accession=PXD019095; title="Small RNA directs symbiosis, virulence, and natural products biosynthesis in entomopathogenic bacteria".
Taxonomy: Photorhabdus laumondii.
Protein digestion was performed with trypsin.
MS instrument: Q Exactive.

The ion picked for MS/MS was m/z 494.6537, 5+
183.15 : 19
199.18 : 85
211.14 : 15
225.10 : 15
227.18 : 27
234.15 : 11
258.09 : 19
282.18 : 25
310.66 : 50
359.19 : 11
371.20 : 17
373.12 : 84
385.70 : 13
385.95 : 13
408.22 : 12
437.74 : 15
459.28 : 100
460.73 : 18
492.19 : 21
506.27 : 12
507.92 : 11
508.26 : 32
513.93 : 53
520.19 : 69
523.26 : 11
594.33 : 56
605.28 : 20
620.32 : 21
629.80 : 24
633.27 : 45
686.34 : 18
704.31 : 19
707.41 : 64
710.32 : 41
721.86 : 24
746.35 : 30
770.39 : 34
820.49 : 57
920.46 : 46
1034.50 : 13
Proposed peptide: LIPC(cam)DFIAPAISHNPLSDHHSK [firm]
Formula: C110H169N31O32S
Calculated monoisotopic mass: 2468.2271 Da
Precursor error: +2.0 ppm
Backbone bonds with an ion: 12 of 21
Neutral mass: 2468.232 Da
Annotated peaks:
183.15 : 19 ?
199.18 : 85 a2
211.14 : 15 ?
225.10 : 15 ?
227.18 : 27 b2
234.15 : 11 y2
258.09 : 19 ?
282.18 : 25 ?
310.66 : 50 ?
359.19 : 11 ?
371.20 : 17 y3
373.12 : 84 PC(cam)D internal
385.70 : 13 ?
385.95 : 13 ?
408.22 : 12 ?
437.74 : 15 ?
459.28 : 100 ?
460.73 : 18 y8^2
492.19 : 21 ?
506.27 : 12 PAISH internal
507.92 : 11 ?
508.26 : 32 y4
513.93 : 53 y14^3
520.19 : 69 PC(cam)DF internal
523.26 : 11 ?
594.33 : 56 ?
605.28 : 20 y5-H2O
620.32 : 21 PAISHN internal
629.80 : 24 y11^2
633.27 : 45 PC(cam)DFI internal
686.34 : 18 y12^2
704.31 : 19 PC(cam)DFIA internal
707.41 : 64 ?
710.32 : 41 y6
721.86 : 24 y13^2
746.35 : 30 b6
770.39 : 34 y14^2
820.49 : 57 ?
920.46 : 46 y8
1034.50 : 13 y9
Probably mixed in: APLLSVFGGK, 2+, precursor 494.80. Ions: b3 282.18, y4 408.22, y6 594.33, y7 707.41, y8 820.49